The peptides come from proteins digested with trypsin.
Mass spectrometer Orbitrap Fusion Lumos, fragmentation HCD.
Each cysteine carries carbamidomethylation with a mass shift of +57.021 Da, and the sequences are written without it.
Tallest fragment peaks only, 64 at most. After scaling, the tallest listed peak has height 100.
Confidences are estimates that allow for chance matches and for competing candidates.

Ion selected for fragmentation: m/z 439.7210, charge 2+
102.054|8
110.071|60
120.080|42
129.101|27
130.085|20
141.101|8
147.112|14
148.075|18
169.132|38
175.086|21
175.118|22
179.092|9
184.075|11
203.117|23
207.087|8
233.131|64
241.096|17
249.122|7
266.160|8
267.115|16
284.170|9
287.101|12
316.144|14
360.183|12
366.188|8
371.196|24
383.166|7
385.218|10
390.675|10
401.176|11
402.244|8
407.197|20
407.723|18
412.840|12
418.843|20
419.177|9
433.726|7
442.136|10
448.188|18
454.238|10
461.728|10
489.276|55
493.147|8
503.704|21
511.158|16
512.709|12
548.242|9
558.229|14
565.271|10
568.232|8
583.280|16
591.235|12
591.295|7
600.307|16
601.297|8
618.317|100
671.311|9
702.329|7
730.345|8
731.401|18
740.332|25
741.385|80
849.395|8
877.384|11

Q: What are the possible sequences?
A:
  M[Oxidation]IESNLR - confident, 99%

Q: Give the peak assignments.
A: {"immonium E": 102.054, "y1+": 175.118, "a2+": 233.131, "y3-NH3+": 385.218, "y3+": 402.244, "prec-CH4SO++": 407.723, "y4+": 489.276, "b5+": 591.235, "y5-H2O+": 600.307, "y5-NH3+": 601.297, "y5+": 618.317, "y6+": 731.401}

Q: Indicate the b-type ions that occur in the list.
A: b5.

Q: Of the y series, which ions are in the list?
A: y1, y3, y4, y5 and y6.

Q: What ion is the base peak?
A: m/z 618.317 is due to y5+, that is, the last 5 residues (ESNLR), charge 1+.